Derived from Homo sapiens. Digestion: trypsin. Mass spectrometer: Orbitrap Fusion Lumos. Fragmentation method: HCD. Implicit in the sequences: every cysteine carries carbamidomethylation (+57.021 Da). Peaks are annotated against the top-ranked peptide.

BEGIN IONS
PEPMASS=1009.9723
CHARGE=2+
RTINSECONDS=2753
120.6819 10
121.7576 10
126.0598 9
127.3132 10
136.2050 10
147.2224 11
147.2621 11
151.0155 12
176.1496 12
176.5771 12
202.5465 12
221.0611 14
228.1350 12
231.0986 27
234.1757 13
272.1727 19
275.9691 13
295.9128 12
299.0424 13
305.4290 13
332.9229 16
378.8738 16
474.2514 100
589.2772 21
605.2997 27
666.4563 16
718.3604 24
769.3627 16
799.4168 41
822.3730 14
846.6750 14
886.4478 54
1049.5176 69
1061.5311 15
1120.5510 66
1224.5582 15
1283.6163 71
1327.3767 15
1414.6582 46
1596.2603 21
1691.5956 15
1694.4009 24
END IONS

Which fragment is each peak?
m/z 272.1727: y2 +PR
m/z 474.2514: y4 +AM
m/z 589.2772: y5 +N[+0.9840]
m/z 799.4168: y7 +PL
m/z 886.4478: y8 +S
m/z 1049.5176: y9 +Y
m/z 1120.5510: y10 +A
m/z 1283.6163: y11 +Y
m/z 1414.6582: y12 +M
m/z 231.0986: b2 +TE
m/z 605.2997: b5 +FNL
m/z 228.1350: int. NL

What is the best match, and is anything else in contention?
TEFNLMYAYSPLN[+0.9840]AMPR (99%)